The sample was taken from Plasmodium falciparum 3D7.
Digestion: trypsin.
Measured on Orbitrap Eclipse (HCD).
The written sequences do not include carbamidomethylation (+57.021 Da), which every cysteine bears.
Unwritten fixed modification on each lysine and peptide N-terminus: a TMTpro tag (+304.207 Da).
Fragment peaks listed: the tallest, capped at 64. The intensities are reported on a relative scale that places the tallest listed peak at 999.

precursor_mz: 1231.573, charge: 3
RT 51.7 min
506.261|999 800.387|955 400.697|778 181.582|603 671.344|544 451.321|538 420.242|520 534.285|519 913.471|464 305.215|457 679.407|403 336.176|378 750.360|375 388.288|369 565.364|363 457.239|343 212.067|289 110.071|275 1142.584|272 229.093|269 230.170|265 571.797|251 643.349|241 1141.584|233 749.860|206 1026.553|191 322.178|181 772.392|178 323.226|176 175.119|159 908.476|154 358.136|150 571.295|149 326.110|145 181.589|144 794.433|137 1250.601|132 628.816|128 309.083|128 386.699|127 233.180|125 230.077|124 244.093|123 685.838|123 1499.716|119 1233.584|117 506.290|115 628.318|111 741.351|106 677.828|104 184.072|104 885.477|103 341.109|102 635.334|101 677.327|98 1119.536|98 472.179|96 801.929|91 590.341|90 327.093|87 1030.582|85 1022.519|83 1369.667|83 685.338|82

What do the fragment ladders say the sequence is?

Precursor neutral mass is 3691.697 Da (m/z 1231.573, charge state 3+).

Beginning at water plus a proton (19.018), read the y ions from the C-terminus:
y1 451.321: +432.303 = K(+304.21)
y2 565.364: +114.043 = N
y3 679.407: +114.043 = N
y4 794.433: +115.026 = D
y5 908.476: +114.043 = N
y6 1022.519: +114.043 = N
y8 1250.601: +228.082 = a mass that would fit M + P, or N + N
Spacing between the final y ion and MH+: 2442.10 = an unread stretch

b series, N-terminal residue first, counted from a proton (1.007):
b1 420.242: +419.235 = D with the terminal +304.21
b2 534.285: +114.043 = N
b3 671.344: +137.059 = H
b4 800.387: +129.043 = E
b5 913.471: +113.084 = L/I
b6 1026.553: +113.082 = L/I
b7 1141.584: +115.031 = D
b9 1369.667: +228.083 = a mass that would fit M + P, or N + N

From b 1369.667, y 1250.601 and the neutral mass: 1073.44 = an unread stretch

From these steps alone: DNHELLD[228.083 Da][1073.44 Da][228.082 Da]NNDNNK. Any L could be I.

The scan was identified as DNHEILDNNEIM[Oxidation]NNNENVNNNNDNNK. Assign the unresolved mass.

- NN: calculated 228.086, observed 228.083
- EIM[Oxidation]NNNENV: calculated 1073.445, observed 1073.44
- NN: calculated 228.086, observed 228.082
Calculated mass 3691.701 Da; observed 3691.697 Da.

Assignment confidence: 99%
Fragment ions: 110.071 is Imm-H | 229.093 is internal-NN | 230.077 is internal-DN | 244.093 is internal-NE | 305.215 is intact tag | 336.176 is b_3(2+) | 358.136 is internal-NNE | 400.697 is b_4(2+) | 420.242 is b_1 | 451.321 is y_1 | 457.239 is b_5(2+) | 472.179 is internal-NNNE | 506.290 is a_2 | 534.285 is b_2 | 565.364 is y_2 | 571.295 is b_7(2+) | 628.318 is b_8(2+) | 628.816 is b_8(2+)+i | 643.349 is a_3 | 671.344 is b_3 | 679.407 is y_3 | 685.338 is b_9(2+) | 685.838 is b_9(2+)+i | 741.351 is b_10-NH3(2+) | 749.860 is b_10(2+) | 772.392 is a_4 | 794.433 is y_4 | 800.387 is b_4 | 885.477 is a_5 | 908.476 is y_5 | 913.471 is b_5 | 1022.519 is y_6 | 1026.553 is b_6 | 1119.536 is y_7-NH3 | 1141.584 is b_7 | 1142.584 is b_7+i | 1233.584 is y_8-NH3 | 1250.601 is y_8 | 1369.667 is b_9